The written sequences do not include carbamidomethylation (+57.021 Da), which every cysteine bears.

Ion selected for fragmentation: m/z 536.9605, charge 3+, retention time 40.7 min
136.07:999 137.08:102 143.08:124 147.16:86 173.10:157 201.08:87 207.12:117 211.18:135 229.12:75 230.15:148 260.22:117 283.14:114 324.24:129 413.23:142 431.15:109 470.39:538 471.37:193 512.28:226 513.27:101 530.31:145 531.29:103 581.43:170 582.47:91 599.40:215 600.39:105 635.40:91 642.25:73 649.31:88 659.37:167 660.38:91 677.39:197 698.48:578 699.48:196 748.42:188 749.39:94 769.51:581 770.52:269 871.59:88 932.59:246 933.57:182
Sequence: TQNSVFYAVEPLIK
Est. probability: 99%
Other candidates: -
Explained intensity: 72%; Source protein: Cobyrinic acid ac-diamide synthase (Nmar_1214, A9A5V5); Protein positions: 61-74; Neutral mass: 1607.860 Da; Residues whose order the peaks leave open: T1-Q2, N3-S4, P11-L12
Ion assignments:
mz,ion
136.07,Y immonium
147.16,y1
230.15,b2
260.22,y2
413.23,b4-H2O
431.15,b4
470.39,y4
471.37,y4 M+1
512.28,b5-H2O
530.31,b5
599.40,y5
600.39,y5 M+1
659.37,b6-H2O
660.38,b6-H2O M+1
677.39,b6
698.48,y6
699.48,y6 M+1
769.51,y7
770.52,y7 M+1
932.59,y8
933.57,y8 M+1

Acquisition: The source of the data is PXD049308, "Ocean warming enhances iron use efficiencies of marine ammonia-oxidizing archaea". Sample origin: Nitrosopumilus maritimus SCM1. Sample details: strain: SCM1; material: whole cells; medium: trace metal clean medium with 1 mM ammonia. Digestion protease: trypsin. The mass spectrometer was Orbitrap Fusion. Fragment masses are of low resolution, good to about 0.5 m/z.